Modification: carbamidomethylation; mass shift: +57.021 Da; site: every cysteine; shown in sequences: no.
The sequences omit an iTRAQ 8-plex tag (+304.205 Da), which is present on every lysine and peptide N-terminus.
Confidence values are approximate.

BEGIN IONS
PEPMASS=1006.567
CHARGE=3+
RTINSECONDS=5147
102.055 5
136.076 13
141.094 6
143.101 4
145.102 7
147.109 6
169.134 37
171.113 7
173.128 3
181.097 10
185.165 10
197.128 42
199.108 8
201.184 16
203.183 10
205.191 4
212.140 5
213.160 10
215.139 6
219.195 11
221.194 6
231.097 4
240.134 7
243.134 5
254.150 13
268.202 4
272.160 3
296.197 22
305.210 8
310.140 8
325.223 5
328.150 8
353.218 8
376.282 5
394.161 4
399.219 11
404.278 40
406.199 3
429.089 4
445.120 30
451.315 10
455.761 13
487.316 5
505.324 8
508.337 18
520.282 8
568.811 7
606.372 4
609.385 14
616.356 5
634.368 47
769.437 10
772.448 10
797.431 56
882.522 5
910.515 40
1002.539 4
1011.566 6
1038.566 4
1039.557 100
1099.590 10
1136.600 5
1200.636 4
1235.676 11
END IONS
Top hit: VTEYLEPVVLGTVITPTEYTGK (very high, 99%)
Modified residues: only the fixed ones | Molecular formula: C125[13C]14H225N29[15N]2O42 | Calculated monoisotopic mass: 3016.6834 Da | Intensity explained: 78% | Bond coverage: 15 of 21 | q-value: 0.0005 | From protein: Similar to expressed sequence AA407526 isoform a (Predicted) (Guf1, A6JD91) | Location: 456-477 | Stretches of unproven order: V9-I14, T17-E18
Fragment annotation: 102.055 E immonium | 136.076 Y immonium | 169.134 int(PV-CO) | 171.113 int(LG) | 181.097 int(TP-H2O) | 185.165 int(VL-CO) | 197.128 int(PV) | 199.108 int(TP) | 213.160 int(VL) | 215.139 int(IT) | 231.097 int(TE) | 243.134 int(LE) | 254.150 int(LGT-H2O) | 272.160 int(LGT) | 296.197 int(PVV) | 305.210 cleaved tag | 310.140 int(PTE-H2O) | 328.150 int(PTE) | 376.282 a1 | 394.161 int(TEY) | 404.278 b1 | 406.199 int(EYL) | 451.315 y1 | 487.316 b2-H2O | 505.324 b2 | 508.337 y2 | 606.372 a3 | 609.385 y3 | 616.356 b3-H2O | 634.368 b3 | 769.437 a4 | 772.448 y4 | 797.431 b4 | 882.522 a5 | 910.515 b5 | 1002.539 y6 | 1011.566 a6 | 1039.557 b6 | 1099.590 y7 | 1136.600 b7 | 1200.636 y8 | 1235.676 b8

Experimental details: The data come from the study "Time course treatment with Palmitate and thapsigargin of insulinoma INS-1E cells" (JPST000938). Sample from Rattus rattus. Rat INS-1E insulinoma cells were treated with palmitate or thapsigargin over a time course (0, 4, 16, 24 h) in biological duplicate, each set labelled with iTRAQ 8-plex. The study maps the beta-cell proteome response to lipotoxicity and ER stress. Sample details: material: INS-1E insulinoma cells; strain: INS-1E. The peptides come from proteins digested with trypsin. Instrument: LTQ Orbitrap Velos, HCD.